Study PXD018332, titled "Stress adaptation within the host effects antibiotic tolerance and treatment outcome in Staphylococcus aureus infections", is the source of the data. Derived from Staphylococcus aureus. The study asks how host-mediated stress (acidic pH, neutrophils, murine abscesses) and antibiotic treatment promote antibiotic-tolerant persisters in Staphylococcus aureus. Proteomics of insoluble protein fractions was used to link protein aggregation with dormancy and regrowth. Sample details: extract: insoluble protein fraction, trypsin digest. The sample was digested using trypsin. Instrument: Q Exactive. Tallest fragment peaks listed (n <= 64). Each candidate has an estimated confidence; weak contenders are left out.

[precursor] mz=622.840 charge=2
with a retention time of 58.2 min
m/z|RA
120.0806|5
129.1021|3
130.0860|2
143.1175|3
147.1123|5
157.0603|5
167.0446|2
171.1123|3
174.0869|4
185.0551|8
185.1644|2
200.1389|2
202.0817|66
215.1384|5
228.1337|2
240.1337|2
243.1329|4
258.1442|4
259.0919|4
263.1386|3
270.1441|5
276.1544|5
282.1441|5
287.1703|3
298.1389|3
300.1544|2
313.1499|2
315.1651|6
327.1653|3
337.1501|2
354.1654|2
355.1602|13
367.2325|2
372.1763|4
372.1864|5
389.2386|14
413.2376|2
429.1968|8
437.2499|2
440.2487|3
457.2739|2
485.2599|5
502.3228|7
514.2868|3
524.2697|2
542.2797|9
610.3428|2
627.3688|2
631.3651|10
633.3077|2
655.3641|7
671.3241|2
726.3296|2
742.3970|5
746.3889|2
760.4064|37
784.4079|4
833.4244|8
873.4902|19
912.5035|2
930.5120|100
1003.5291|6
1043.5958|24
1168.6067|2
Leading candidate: SNIGIEEILEK (prob. 99%)
Mods: none
Molecular formula: C54H93N13O20
Theoretical neutral mass: 1243.6660 Da
Intensity explained: 78%
Protein match: Elongation factor 4 (lepA, P65271)
Taxon: Staphylococcus aureus
Measured neutral mass: 1243.665 Da
Assignments:
129.1021: y1-H2O
130.0860: y1-NH3
143.1175: internal IG-CO
147.1123: y1
171.1123: internal IG
174.0869: a2
185.0551: b2-NH3
200.1389: internal NI-CO
202.0817: b2
228.1337: internal NI
258.1442: y2-H2O
259.0919: internal EE
276.1544: y2
287.1703: a3
298.1389: b3-NH3
315.1651: b3
354.1654: internal IEE-H2O
355.1602: b4-NH3
372.1763: internal IEE
372.1864: b4
389.2386: y3
429.1968: internal GIEE
437.2499: y7++
485.2599: internal IEEI
502.3228: y4
631.3651: y5
726.3296: b7-NH3
742.3970: y6-H2O
760.4064: y6
873.4902: y7
912.5035: y8-H2O
930.5120: y8
1043.5958: y9
Looks chimeric with: EIGISLLEEDK (2+, m/z 623.33): b2 243.1329, b3 300.1544, b4 413.2376, y5 633.3077, y6 746.3889, y7 833.4244, y9 1003.5291